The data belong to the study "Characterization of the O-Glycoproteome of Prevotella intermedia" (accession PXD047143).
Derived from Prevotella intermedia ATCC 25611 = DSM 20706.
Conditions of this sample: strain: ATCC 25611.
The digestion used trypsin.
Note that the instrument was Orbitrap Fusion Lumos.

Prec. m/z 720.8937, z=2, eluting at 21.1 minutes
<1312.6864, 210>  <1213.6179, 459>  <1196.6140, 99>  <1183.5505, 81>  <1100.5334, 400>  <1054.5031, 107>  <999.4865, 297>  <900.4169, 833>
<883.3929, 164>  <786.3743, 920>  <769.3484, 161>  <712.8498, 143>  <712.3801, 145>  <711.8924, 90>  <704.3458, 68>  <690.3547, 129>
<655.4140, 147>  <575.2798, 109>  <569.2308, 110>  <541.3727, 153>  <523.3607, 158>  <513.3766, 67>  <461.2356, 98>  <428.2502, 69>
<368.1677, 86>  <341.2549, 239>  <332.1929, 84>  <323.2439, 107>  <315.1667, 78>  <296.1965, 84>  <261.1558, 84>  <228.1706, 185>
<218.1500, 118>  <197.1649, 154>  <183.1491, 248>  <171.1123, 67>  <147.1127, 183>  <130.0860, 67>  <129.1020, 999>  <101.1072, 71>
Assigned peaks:
* 147.1127 = y1 +K
* 218.1500 = y2 +A
* 332.1929 = y3 +N
* 461.2356 = y4 +E
* 575.2798 = y5 +N
* 786.3743 = y7 +PN
* 900.4169 = y8 +N
* 999.4865 = y9 +V
* 1100.5334 = y10 +T
* 1213.6179 = y11 +L
* 1312.6864 = y12 +V
* 228.1706 = b2 +KV
* 341.2549 = b3 +L
* 541.3727 = b5 +TV
* 655.4140 = b6 +N
* 129.1020 = y1-H2O
* 130.0860 = y1-NH3
* 315.1667 = y3-NH3
* 769.3484 = y7-NH3
* 883.3929 = y8-NH3
* 323.2439 = b3-H2O
* 523.3607 = b5-H2O
* 101.1072 = a1
* 513.3766 = a5
* 711.8924 = parent-H2O 2+
* 712.3801 = parent-NH3 2+
* 428.2502 = int. LTVN
* 569.2308 = int. PNNEN
Assignment: KVLTVNPNNENAK (very high, 99%)
Calculated monoisotopic mass: 1439.7732 Da
Error: -0.3 ppm
Backbone bonds with an ion: 11 of 12
Neutral mass: 1439.773 Da
Termini: one end was not made by the enzyme
Residues the ladder does not order: P7-N8